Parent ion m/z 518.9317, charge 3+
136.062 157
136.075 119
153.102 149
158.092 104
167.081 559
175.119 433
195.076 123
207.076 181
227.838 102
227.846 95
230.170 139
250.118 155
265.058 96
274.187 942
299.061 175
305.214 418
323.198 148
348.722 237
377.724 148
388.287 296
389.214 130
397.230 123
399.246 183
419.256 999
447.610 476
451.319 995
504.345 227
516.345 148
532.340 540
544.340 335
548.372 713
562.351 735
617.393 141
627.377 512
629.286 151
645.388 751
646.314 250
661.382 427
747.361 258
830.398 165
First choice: [TMTpro]-NIEM[Oxidation]TQEDVR - 0.99
Modifications: a TMTpro tag on the N-terminus and oxidation on M4 | Share of listed intensity explained: 39% | Bond coverage: 8 of 9 | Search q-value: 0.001 | Source protein: U5 small nuclear ribonucleoprotein 200 kDa helicase (SNRNP200, O75643) | Location: 638-647 | Protein's organism: Homo sapiens | Precursor neutral mass: 1553.773 Da | Stretches of unproven order: Q6-E7
Matched peaks:
158.092,y1-NH3+
175.119,y1+
274.187,y2+
305.214,cleaved tag
389.214,y3+
419.256,b1+
504.345,a2+
532.340,b2+
629.286,y5-NH3+
646.314,y5+
661.382,b3+
747.361,y6+
830.398,y7-CH4SO+

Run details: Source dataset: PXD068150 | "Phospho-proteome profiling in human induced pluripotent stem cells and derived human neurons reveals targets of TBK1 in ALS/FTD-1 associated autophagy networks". The analysed material came from Homo sapiens. Recorded for this sample: method: TMTpro 18-plex, Orbitrap HCD MS2. Digestion: trypsin. The peptide ions were fragmented by HCD.